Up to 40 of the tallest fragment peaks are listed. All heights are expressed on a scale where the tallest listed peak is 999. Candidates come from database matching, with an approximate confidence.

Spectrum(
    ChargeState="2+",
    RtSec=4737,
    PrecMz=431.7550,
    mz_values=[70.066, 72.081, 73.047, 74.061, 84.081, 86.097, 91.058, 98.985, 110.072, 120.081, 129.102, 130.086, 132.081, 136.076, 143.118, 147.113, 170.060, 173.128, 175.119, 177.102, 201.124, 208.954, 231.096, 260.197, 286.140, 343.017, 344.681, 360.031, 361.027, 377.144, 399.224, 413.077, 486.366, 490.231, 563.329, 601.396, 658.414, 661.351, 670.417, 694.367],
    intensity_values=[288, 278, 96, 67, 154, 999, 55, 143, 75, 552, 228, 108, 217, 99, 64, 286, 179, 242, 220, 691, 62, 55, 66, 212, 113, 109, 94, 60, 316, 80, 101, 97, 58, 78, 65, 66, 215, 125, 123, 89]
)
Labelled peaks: 147.113: y1 +K, 260.197: y2 +L, 486.366: y4 +LI, 601.396: y5 +D, 658.414: y6 +G, 377.144: b3 +[+57.0215]-FGD, 490.231: b4 +L, 129.102: y1-H2O, 130.086: y1-NH3, 177.102: a1, 286.140: internal-GDL, 399.224: internal-GDLI, 84.081: immonium K-NH3, 86.097: immonium L/I, 120.081: immonium F
Proposed peptide: [+57.0215]-FGDLILK (prob. 90%)
Calculated mass: 861.4960 Da
Mass error: -0.6 ppm
Intensity explained: 55%
Order taken from the database: none

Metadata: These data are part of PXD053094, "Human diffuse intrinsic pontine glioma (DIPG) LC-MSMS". Sample from Homo sapiens. Whole-cell lysates of DIPG cells immunoprecipitated with anti-Flag affinity gel, eluates run on SDS-PAGE, Coomassie-stained bands excised, in-gel digested and analysed by LC-MS/MS on a Q Exactive HF; database search against human UniProt at 1% FDR. The sample: material: anti-Flag immunoprecipitate from whole-cell lysate; extract: Flag affinity pull-down, SDS-PAGE gel bands. Digestion protease: trypsin. The instrument in this experiment was Q Exactive HF; ions were fragmented by HCD.